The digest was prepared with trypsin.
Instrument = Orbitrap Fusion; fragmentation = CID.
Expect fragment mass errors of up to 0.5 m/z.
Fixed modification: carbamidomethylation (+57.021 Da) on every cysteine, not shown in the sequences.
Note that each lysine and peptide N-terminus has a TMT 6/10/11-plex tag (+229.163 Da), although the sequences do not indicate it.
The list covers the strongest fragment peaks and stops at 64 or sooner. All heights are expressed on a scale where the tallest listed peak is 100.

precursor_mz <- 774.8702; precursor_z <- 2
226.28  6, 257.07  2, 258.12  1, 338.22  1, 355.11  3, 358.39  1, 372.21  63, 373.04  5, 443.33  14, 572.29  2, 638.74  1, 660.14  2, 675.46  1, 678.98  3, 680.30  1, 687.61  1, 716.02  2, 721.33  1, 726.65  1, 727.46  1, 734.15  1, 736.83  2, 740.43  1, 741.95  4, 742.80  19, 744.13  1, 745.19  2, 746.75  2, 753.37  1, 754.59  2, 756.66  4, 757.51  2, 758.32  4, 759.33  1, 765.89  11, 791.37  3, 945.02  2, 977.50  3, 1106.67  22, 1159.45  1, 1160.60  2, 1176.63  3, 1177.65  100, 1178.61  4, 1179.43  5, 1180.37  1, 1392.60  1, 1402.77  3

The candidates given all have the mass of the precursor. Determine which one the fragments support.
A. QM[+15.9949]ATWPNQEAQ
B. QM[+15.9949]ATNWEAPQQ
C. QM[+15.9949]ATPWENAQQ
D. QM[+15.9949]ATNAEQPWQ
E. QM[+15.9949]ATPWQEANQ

B, namely QM[+15.9949]ATNWEAPQQ. Tally of matched b and y ions: 2 for A, 10 for B, 2 for C, 5 for D and 2 for E.

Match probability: 0.99
Identified fragments: b8 1177.65, y3 372.21, b7 1106.67, y4 443.33, prec-H2O 2+ 765.89, y3 iso1 373.04, y6 758.32, b8 iso1 1178.61, b5 791.37, b10 1402.77, b6 977.50, y3-NH3 355.11, b4-NH3 660.14, y5 572.29, y6 iso1 759.33